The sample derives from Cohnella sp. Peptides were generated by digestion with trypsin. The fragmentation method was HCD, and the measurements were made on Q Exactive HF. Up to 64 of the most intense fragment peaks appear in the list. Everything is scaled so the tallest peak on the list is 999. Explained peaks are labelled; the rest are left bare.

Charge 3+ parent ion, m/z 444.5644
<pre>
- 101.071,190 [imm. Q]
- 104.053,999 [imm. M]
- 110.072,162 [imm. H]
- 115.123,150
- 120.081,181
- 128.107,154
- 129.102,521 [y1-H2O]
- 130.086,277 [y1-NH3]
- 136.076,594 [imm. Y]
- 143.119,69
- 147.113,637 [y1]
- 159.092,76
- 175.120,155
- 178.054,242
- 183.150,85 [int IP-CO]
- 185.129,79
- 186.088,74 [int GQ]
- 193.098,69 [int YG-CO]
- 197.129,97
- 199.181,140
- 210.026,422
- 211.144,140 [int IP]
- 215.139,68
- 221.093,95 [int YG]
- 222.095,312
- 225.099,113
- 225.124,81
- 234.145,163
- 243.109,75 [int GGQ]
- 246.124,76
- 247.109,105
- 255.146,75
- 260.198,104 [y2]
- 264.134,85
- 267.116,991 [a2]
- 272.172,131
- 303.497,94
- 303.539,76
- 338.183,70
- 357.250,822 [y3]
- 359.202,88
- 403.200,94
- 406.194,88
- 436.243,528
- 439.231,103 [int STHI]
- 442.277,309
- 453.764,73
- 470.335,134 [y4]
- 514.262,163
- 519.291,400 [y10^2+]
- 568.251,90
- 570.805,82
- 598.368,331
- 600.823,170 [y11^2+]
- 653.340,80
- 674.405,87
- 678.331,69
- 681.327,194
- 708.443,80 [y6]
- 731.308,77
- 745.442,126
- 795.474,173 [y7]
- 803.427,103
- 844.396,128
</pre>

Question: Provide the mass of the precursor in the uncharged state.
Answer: The value is 1330.671 Da, the product of (m/z − 1.00728) and 3.

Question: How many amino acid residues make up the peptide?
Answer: 12 residues long.

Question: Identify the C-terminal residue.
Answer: Lysine (K).

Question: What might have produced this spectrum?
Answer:
- MYGGQSTHIPLK	99%